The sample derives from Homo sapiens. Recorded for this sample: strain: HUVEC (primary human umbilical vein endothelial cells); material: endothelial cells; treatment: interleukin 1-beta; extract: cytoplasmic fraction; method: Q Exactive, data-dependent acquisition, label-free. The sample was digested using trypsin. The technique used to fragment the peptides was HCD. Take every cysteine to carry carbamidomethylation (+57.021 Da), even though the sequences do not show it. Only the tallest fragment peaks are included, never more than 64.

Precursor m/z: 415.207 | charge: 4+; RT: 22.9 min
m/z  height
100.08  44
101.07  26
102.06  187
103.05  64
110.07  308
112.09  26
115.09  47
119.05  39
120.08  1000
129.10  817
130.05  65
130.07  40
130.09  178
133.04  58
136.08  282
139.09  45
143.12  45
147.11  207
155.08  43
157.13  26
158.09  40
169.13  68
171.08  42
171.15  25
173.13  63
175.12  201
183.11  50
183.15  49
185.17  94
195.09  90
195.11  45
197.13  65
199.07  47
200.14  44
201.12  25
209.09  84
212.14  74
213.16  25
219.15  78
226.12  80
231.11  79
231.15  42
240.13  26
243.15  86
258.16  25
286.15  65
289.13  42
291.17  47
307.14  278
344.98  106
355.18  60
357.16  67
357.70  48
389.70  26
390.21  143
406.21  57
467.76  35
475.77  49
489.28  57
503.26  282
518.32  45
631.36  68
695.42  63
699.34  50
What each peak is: y1 = 147.11 | y2 = 307.14 | y4 = 503.26 | y5 = 631.36 | y6^2+ = 389.70 | b2 = 243.15 | b4 = 489.28 | y1-H2O = 129.10 | y1-NH3 = 130.09 | y2-H2O = 289.13 | y6-CH4SO^2+ = 357.70 | y11-H2O^2+ = 699.34 | b2-NH3 = 226.12 | internal PVC = 357.16 | imm. E = 102.06 | imm. F = 120.08 | imm. C(cam) = 133.04
Possible sequences: {"NKFVEFDM[+15.9949]KPVCK": "99%"}
Mods: oxidation on M8; Formula: C74H116N18O21S2; Calculated mass: 1656.8004 Da; Observed mass: 1656.799 Da; Stretches of unproven order: N1-K2, F3-V4, E5-D7, P10-V11